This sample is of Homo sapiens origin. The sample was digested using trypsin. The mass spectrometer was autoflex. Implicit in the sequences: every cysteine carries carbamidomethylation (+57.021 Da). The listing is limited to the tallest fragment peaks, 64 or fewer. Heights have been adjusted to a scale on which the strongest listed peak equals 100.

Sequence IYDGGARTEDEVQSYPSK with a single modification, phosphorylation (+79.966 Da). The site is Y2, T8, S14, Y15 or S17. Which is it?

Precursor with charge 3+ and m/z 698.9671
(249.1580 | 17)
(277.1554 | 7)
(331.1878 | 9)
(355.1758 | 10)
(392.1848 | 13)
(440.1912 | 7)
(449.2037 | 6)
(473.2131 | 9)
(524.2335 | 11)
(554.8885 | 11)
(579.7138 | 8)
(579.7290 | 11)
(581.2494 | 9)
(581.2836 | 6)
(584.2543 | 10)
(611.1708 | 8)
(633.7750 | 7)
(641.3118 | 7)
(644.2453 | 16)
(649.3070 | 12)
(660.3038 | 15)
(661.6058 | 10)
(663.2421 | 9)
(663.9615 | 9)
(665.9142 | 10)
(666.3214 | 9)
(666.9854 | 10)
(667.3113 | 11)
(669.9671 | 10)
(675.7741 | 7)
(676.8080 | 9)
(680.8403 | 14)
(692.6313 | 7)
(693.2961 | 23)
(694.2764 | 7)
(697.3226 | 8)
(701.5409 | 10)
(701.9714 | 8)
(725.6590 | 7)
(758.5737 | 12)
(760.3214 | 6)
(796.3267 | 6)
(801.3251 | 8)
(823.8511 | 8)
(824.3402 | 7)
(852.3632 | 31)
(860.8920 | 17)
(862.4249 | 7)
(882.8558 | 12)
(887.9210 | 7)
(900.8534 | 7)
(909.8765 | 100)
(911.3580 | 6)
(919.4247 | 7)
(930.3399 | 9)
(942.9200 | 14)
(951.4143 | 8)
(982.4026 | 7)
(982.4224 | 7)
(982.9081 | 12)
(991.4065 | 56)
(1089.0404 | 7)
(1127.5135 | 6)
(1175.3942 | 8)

There is a fit between b3 at 392.1848, y15^2 at 852.3632 and y16^2 at 909.8765 and T8, and none between b3 at 392.1848, y15^2 at 852.3632 and y16^2 at 909.8765 and Y2. Judged by y6^2 at 355.1758, b10^2 at 579.7290 and y5 at 581.2836, the fit is to T8 and not to S14. Evidence: y6^2 at 355.1758, b10^2 at 579.7290 and b14^2 at 801.3251. Fits T8. Does not fit Y15. The peptide is IYDGGART(ph)EDEVQSYPSK; the site is T8.

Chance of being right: 90%
Other candidates: IYDGGARTEDEVQS(ph)YPSK [5%]
Annotation for the first candidate: 249.1580 a2, 277.1554 b2, 355.1758 y6^2, 392.1848 b3, 449.2037 b4, 579.7290 b10^2, 581.2836 y5, 644.2453 b11^2, 693.2961 precursor-NH3^3, 801.3251 b14^2, 823.8511 y14^2, 852.3632 y15^2, 860.8920 y16-H3PO4^2, 882.8558 b15^2, 909.8765 y16^2, 982.4026 y17-H2O^2, 982.9081 y17-NH3^2, 991.4065 y17^2